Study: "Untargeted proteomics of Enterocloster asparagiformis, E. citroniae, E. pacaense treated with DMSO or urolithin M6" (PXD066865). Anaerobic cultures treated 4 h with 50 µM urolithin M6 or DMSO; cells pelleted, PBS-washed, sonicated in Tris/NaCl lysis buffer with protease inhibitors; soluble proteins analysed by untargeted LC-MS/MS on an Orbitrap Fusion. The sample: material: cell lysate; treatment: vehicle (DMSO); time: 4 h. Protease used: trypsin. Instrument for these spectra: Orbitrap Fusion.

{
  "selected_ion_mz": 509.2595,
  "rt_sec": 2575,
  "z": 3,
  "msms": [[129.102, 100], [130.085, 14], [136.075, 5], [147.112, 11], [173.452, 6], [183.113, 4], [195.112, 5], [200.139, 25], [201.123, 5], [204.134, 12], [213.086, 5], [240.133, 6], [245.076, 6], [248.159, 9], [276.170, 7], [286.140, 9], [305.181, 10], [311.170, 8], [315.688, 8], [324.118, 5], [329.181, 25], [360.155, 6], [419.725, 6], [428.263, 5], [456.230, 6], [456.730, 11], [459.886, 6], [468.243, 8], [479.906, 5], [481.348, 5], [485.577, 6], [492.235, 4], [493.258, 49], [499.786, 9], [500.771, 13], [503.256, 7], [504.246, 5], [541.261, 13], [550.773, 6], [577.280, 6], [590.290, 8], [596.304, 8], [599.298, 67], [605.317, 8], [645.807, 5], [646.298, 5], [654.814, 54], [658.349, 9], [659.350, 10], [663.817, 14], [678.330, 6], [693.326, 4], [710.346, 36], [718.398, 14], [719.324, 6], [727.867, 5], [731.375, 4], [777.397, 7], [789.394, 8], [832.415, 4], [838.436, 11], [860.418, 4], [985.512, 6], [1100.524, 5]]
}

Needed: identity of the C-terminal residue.
Lysine, K.

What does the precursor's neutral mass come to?
1524.757 Da, obtained as 3 × (m/z − 1.00728).

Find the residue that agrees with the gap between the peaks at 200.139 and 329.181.
Observed difference: 129.042. Matching residue: glutamate (E). Residue mass: 129.043.

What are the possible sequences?
AKEPDFKNQYTGK, 0.99

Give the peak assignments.
147.112 -> y1; 204.134 -> y2; 305.181 -> y3; 468.243 -> y4; 596.304 -> y5; 710.346 -> y6; 838.436 -> y7; 419.725 -> y7^2; 985.512 -> y8; 493.258 -> y8^2; 1100.524 -> y9; 550.773 -> y9^2; 599.298 -> y10^2; 663.817 -> y11^2; 727.867 -> y12^2; 485.577 -> y12^3; 200.139 -> b2; 329.181 -> b3; 541.261 -> b5; 129.102 -> y1-H2O; 130.085 -> y1-NH3; 693.326 -> y6-NH3; 590.290 -> y10-H2O^2; 654.814 -> y11-H2O^2; 183.113 -> b2-NH3; 311.170 -> b3-H2O; 456.730 -> b8-H2O^2; 503.256 -> precursor-H2O^3; 213.086 -> internal PD; 276.170 -> internal FK; 360.155 -> internal PDF; 136.075 -> Y immonium